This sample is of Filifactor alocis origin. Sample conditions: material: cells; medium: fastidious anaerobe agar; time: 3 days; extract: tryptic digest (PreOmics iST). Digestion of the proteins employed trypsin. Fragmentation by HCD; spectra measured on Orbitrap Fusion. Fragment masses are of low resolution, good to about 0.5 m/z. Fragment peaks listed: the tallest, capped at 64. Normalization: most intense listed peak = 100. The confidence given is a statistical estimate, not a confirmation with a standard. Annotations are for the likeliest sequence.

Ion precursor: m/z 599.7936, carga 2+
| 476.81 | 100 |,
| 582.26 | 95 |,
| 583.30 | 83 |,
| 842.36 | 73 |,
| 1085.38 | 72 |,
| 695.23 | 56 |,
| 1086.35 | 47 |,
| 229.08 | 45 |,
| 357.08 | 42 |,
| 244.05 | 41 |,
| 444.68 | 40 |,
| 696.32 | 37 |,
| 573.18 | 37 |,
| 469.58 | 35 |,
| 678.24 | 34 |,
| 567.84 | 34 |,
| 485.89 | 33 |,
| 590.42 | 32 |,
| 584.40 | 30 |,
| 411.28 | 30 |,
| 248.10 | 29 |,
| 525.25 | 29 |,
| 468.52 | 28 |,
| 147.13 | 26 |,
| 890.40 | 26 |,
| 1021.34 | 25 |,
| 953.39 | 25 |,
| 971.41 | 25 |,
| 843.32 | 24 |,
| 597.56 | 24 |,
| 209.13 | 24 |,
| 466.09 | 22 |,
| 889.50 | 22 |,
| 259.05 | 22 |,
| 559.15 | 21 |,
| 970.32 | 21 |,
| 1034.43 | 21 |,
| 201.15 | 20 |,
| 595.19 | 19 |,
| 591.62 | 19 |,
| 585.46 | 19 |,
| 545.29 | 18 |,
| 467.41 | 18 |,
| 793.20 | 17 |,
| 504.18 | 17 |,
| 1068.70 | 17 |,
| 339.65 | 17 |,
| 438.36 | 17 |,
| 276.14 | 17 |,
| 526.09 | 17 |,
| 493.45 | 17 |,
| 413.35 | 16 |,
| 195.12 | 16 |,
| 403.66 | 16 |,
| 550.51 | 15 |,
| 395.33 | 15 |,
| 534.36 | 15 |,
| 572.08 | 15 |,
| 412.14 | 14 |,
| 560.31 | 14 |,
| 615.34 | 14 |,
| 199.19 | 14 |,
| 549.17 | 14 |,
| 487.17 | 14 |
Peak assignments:
147.13 → y1 +K
248.10 → y2 +T
411.28 → y3 +Y
525.25 → y4 +N
582.26 → y5 +G
695.23 → y6 +L
842.36 → y7 +M[+15.9949]
970.32 → y8 +Q
485.89 → y8^2
1085.38 → y9 +D
229.08 → b2 +ID
357.08 → b3 +Q
504.18 → b4 +M[+15.9949]
953.39 → y8-NH3
487.17 → b4-NH3
1034.43 → b9-H2O
201.15 → a2
590.42 → p-H2O^2
843.32 → y7 iso1
1086.35 → y9 iso1
Proposed peptides: {"IDQM[+15.9949]LGNYTK": "99%"}
Formula: C51H83N13O18S | Theoretical neutral mass: 1197.5700 Da | Share of listed intensity explained: 41% | Bond coverage: 9 of 9 | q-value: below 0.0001 | Measured neutral mass: 1197.573 Da